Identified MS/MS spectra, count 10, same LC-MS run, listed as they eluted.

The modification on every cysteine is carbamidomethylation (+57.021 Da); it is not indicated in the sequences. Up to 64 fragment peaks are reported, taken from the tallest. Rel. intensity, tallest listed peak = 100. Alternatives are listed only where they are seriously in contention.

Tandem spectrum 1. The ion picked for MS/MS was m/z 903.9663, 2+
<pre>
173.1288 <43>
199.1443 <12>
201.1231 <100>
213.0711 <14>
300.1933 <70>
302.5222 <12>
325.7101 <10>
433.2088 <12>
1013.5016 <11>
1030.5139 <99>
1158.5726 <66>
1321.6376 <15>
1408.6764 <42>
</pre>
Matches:
- TVVVSYGAPSNNGAEITK: strong, 90%
PTMs: none | Measured neutral mass: 1805.918 Da
Peaks accounted for: 173.13 [a2] | 199.14 [VV internal] | 201.12 [b2] | 300.19 [b3] | 1030.51 [y10] | 1158.57 [y12] | 1321.64 [y13] | 1408.68 [y14]

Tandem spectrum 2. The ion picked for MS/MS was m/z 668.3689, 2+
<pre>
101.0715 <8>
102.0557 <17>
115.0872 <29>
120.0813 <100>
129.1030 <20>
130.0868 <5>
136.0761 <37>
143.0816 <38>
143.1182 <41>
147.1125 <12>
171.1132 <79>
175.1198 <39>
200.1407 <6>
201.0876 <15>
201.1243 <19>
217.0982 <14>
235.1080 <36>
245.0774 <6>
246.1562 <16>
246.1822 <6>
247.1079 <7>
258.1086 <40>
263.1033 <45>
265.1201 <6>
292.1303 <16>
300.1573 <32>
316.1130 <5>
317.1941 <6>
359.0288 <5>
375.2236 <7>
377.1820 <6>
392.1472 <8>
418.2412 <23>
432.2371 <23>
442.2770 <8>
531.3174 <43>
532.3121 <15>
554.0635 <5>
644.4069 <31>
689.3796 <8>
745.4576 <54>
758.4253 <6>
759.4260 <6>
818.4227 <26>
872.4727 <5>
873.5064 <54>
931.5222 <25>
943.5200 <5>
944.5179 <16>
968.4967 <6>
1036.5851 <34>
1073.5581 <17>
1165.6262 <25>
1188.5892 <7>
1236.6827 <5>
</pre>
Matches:
- VAEYQTLLTAAR: very strong, 99%
PTMs: none | Measured neutral mass: 1334.723 Da
Peaks accounted for: 101.07 [imm Q] | 102.06 [imm E] | 136.08 [imm Y] | 143.12 [a2] | 171.11 [b2] | 175.12 [y1] | 201.09 [AE internal] | 246.16 [y2] | 292.13 [YQ internal] | 300.16 [b3] | 317.19 [y3] | 418.24 [y4] | 531.32 [y5] | 644.41 [y6] | 745.46 [y7] | 873.51 [y8] | 1036.59 [y9] | 1073.56 [b10-17] | 1165.63 [y10]
Probable co-eluting peptide: AADFLENTVEVK (2+, m/z 668.34): 143.08 [b2] | 147.11 [y1] | 246.18 [y2] | 258.11 [b3] | 375.22 [y3] | 689.38 [y6] | 818.42 [y7]

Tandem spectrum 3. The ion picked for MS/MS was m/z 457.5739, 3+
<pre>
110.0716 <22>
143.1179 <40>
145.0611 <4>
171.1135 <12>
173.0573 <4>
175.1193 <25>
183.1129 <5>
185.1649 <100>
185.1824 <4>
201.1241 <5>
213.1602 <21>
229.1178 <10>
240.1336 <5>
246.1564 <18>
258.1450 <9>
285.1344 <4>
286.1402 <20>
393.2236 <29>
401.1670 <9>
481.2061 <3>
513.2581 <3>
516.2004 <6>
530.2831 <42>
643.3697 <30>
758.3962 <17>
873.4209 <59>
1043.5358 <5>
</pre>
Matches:
- VLDGIDDIHFAR: very strong, 99%
PTMs: none | Measured neutral mass: 1369.700 Da
Peaks accounted for: 110.07 [imm H] | 143.12 [GI-28 internal] | 145.06 [DG-28 internal] | 171.11 [GI internal] | 173.06 [DG internal] | 175.12 [y1] | 185.16 [a2] | 201.12 [LD-28 internal] | 213.16 [b2] | 229.12 [LD internal] | 246.16 [y2] | 285.13 [HF internal] | 286.14 [LDG internal] | 393.22 [y3] | 401.17 [DGID internal] | 481.21 [DDIH internal] | 513.26 [y4-17] | 530.28 [y4] | 643.37 [y5] | 758.40 [y6] | 873.42 [y7] | 1043.54 [y9]

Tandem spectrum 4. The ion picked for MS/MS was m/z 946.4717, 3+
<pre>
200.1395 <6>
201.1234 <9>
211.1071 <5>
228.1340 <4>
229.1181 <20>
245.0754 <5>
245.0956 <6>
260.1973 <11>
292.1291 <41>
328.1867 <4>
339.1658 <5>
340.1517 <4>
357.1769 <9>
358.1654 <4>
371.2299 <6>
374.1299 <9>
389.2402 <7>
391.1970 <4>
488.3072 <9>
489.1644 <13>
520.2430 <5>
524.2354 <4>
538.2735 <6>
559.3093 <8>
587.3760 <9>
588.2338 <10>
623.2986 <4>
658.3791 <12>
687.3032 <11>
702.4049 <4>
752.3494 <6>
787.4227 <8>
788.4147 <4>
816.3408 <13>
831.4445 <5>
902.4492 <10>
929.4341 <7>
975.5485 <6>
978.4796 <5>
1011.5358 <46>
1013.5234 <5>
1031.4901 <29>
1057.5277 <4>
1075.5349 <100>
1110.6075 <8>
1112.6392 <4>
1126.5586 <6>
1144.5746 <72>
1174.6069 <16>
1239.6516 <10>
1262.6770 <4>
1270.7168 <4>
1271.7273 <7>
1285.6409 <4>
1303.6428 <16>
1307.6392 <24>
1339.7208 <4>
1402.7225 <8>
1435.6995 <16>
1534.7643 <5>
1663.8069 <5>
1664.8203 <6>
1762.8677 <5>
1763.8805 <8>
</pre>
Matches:
- KSTLEVEDEIYQVEVPM(ox)EDVVEIK: very strong, 99%
PTMs: oxidation on M17 | Measured neutral mass: 2836.393 Da
Peaks accounted for: 200.14 [QV-28 internal] | 201.12 [EV-28 internal] | 211.11 [EV-18 internal] | 228.13 [QV internal] | 229.12 [EV internal] | 245.08 [ED internal] | 245.10 [PM(ox) internal] | 260.20 [y2] | 292.13 [YQ internal] | 328.19 [VEV internal] | 339.17 [QVE-18 internal] | 357.18 [QVE internal] | 371.23 [y3-18] | 389.24 [y3] | 391.20 [YQV internal] | 488.31 [y4] | 489.16 [PM(ox)ED internal] | 520.24 [YQVE internal] | 538.27 [y9^2+] | 559.31 [b5] | 587.38 [y5] | 588.23 [PM(ox)EDV internal] | 658.38 [b6] | 687.30 [PM(ox)EDVV internal] | 702.40 [y6] | 787.42 [b7] | 831.44 [y7] | 902.45 [b8] | 978.48 [y8] | 1011.54 [y9-64] | 1031.49 [b9] | 1057.53 [y9-18] | 1075.53 [y9] | 1110.61 [y10-64] | 1126.56 [b10-18] | 1144.57 [b10] | 1174.61 [y10] | 1239.65 [y11-64] | 1285.64 [y11-18] | 1303.64 [y11] | 1307.64 [b11] | 1402.72 [y12] | 1435.70 [b12] | 1534.76 [b13] | 1663.81 [b14] | 1664.82 [b14 13C] | 1762.87 [b15] | 1763.88 [b15 13C]

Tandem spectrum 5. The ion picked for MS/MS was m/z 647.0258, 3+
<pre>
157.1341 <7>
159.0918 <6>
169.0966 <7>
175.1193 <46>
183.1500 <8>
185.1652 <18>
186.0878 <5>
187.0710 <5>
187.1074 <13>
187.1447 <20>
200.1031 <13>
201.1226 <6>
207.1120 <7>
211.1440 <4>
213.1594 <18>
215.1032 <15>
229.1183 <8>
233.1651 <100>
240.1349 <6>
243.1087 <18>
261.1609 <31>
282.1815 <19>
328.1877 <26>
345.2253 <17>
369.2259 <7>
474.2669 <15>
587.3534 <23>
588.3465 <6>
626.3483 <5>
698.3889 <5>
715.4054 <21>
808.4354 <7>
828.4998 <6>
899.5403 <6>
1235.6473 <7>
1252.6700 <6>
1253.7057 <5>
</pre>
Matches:
- VLVDAQGEVEALQLEGIR: strong, 90%
PTMs: none | Measured neutral mass: 1938.056 Da
Peaks accounted for: 175.12 [y1] | 185.17 [a2] | 213.16 [b2] | 328.19 [LVD internal] | 345.23 [y3] | 474.27 [y4] | 587.35 [y5] | 626.35 [b6] | 698.39 [y6-17] | 715.41 [y6] | 828.50 [y7] | 899.54 [y8]

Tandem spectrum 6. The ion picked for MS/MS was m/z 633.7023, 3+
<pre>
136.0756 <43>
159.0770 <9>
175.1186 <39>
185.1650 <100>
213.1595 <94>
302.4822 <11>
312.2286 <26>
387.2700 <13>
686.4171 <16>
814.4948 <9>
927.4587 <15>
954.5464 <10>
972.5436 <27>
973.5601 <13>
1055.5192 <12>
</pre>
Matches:
- VIVLGSTGSIGTQALDVIR: strong, 90%
PTMs: none | Measured neutral mass: 1898.085 Da
Peaks accounted for: 159.08 [TG internal] | 175.12 [y1] | 185.17 [a2] | 213.16 [b2] | 312.23 [b3] | 387.27 [y3] | 686.42 [y6] | 972.54 [y9]

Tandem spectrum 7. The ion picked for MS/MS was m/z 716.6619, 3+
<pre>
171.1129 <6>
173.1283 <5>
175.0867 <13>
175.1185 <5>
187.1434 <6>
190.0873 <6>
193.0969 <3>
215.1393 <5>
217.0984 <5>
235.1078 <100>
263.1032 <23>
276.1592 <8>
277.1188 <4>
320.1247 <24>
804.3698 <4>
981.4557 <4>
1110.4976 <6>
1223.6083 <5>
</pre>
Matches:
- DFGLTDFELELSM(ox)KDDEK: strong, 90%
PTMs: oxidation on M13 | Measured neutral mass: 2146.964 Da
Peaks accounted for: 171.11 [GL internal] | 187.14 [LT-28 internal] | 215.14 [LT internal] | 235.11 [a2] | 263.10 [b2] | 276.16 [y2] | 277.12 [FE internal] | 320.12 [b3] | 804.37 [y7-64] | 981.46 [y8] | 1110.50 [y9]

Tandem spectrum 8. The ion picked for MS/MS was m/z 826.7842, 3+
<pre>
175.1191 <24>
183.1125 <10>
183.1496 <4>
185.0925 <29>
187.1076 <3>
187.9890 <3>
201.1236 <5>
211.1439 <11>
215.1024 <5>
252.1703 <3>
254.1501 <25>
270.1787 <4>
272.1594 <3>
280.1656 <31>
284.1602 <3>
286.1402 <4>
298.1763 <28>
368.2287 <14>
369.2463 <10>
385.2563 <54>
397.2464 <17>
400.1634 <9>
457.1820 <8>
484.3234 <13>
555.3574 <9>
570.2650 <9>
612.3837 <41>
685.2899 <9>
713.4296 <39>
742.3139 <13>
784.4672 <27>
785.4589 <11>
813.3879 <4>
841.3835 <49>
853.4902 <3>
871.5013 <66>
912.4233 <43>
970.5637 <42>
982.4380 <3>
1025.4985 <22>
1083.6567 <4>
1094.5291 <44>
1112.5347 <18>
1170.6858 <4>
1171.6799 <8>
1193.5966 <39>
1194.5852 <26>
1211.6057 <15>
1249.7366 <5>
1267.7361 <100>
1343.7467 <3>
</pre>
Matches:
- DFHGIDGVALSVPSIVSATGAVPIR: very strong, 99%
PTMs: none | Measured neutral mass: 2477.331 Da
Peaks accounted for: 175.12 [y1] | 183.11 [LS-18 internal] | 183.15 [PI-28 internal] | 185.09 [PS internal] | 187.11 [SV internal] | 201.12 [LS internal] | 211.14 [PI internal] | 254.15 [ALS-18 internal] | 272.16 [ALS internal] | 280.17 [PSI-18 internal] | 284.16 [SVP internal] | 286.14 [GID internal] | 298.18 [PSI internal] | 368.23 [y3-17] | 385.26 [y3] | 397.25 [LSVP internal] | 400.16 [b3] | 457.18 [b4] | 484.32 [y4] | 555.36 [y5] | 570.27 [b5] | 612.38 [y6] | 685.29 [b6] | 713.43 [y7] | 742.31 [b7] | 784.47 [y8] | 813.39 [a8] | 841.38 [b8] | 853.49 [y9-18] | 871.50 [y9] | 912.42 [b9] | 970.56 [y10] | 1025.50 [b10] | 1083.66 [y11] | 1094.53 [b11-18] | 1112.53 [b11] | 1170.69 [y12] | 1193.60 [b12-18] | 1211.61 [b12] | 1249.74 [y13-18] | 1267.74 [y13]

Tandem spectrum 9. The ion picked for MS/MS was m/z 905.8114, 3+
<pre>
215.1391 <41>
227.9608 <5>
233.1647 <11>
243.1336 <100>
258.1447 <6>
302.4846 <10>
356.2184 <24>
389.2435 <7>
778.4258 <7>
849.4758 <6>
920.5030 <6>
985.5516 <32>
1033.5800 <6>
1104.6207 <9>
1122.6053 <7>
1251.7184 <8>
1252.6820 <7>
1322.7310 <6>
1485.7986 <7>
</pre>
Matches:
- IELFGDEIEALYSLHPLTGEVIEK: strong, 90%
PTMs: none | Measured neutral mass: 2714.412 Da
Peaks accounted for: 215.14 [a2] | 243.13 [b2] | 258.14 [y2-18] | 356.22 [b3] | 389.24 [y3] | 985.55 [y9] | 1104.62 [y10-18] | 1122.61 [y10] | 1322.73 [y12] | 1485.80 [y13]

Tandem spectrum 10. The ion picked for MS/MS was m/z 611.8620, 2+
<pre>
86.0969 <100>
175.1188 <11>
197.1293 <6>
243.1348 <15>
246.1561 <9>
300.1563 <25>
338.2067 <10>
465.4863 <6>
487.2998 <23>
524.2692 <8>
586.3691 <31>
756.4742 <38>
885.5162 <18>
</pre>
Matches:
- (pyro)-QILEGLVQIAR: very strong, 99%
PTMs: cyclisation to pyroglutamate on the N-terminus | Measured neutral mass: 1221.709 Da
Peaks accounted for: 86.10 [imm L/I] | 175.12 [y1] | 197.13 [a2] | 243.13 [LE internal] | 246.16 [y2] | 300.16 [LEG internal] | 338.21 [b3] | 487.30 [y4] | 524.27 [b5] | 586.37 [y5] | 756.47 [y7] | 885.52 [y8]

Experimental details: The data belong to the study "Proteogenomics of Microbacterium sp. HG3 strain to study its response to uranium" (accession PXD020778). Taxonomy: Microbacterium sp. The sample: strain: HG3. Digestion enzyme: trypsin. Acquisition was done on Q Exactive HF.